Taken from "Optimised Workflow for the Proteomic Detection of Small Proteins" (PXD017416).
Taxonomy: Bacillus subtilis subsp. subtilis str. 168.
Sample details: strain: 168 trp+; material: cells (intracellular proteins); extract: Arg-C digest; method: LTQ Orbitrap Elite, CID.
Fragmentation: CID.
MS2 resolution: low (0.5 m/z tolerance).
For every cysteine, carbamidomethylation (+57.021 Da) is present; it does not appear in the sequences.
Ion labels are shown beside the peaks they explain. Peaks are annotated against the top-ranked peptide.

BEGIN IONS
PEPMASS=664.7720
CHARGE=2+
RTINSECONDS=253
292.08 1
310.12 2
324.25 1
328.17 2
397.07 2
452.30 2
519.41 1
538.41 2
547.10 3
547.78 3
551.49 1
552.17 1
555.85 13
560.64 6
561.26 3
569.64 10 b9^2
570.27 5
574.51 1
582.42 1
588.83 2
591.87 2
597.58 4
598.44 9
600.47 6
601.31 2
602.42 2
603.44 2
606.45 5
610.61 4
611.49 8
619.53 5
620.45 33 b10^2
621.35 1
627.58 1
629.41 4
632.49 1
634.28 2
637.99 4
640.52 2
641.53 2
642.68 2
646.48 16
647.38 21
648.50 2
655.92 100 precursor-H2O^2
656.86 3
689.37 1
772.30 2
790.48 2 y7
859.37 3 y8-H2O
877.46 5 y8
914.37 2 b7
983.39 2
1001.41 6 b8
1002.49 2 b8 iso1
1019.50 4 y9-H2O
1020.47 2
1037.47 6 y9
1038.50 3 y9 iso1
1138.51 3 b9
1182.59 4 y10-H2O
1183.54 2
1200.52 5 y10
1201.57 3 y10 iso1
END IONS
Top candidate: KYCSTCNSHTA
Reliability: 99%
Next best: none found
Modifications: only the fixed ones; Formula: C52H81N17O20S2; Calculated mass: 1327.5285 Da; Explained intensity: 53%; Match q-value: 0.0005; Specificity: one end was not made by the enzyme; Order not fixed by the main ion series: T5-N7